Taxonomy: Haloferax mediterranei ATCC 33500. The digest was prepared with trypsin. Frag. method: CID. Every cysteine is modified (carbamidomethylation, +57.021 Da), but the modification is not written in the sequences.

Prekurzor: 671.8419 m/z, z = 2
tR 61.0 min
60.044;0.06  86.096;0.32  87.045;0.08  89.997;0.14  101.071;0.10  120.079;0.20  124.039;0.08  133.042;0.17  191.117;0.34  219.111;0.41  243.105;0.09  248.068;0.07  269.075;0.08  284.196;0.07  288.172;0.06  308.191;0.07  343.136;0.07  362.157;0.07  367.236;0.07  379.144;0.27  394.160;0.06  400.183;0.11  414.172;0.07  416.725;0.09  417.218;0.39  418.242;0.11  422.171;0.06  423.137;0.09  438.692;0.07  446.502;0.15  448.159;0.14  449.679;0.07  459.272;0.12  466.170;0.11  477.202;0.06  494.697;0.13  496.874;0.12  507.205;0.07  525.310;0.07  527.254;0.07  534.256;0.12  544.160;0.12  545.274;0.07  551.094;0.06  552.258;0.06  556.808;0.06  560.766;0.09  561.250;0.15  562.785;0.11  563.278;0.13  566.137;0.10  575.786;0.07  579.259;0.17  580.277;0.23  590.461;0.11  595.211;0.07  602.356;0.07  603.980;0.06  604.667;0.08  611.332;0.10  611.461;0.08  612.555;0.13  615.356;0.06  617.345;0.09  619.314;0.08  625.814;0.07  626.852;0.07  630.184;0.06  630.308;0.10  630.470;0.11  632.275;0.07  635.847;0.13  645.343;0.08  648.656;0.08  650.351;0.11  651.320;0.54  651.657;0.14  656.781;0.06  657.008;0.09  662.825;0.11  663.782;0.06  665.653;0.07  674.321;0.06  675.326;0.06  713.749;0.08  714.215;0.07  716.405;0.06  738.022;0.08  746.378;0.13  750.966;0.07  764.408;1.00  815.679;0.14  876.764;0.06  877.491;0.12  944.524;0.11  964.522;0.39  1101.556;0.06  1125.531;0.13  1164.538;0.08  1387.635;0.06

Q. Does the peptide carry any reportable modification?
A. No, nothing to report.

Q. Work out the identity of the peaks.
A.
- y(3) +NQR, 417.22
- y(4) +Y, 580.28
- y(5) +A, 651.32
- y(6) +L, 764.41
- y(7) +I, 877.49
- y(8) +S, 964.52
- y(9)^2 +C, 562.79
- b(2) +AF, 219.11
- b(3) +C, 379.14
- b(4) +S, 466.17
- b(5) +I, 579.26
- b(4)-18, 448.16
- b(5)-18, 561.25
- b(6)-18, 674.32
- a(2), 191.12
- p-18^2, 662.83
- internal-CS, 248.07
- immonium S, 60.04
- immonium L/I, 86.10
- immonium Q, 101.07
- immonium F, 120.08
- immonium C(cam), 133.04

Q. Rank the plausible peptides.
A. AFCSILAYNQR
ID confidence: fairly confident

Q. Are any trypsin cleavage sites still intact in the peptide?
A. No site was missed.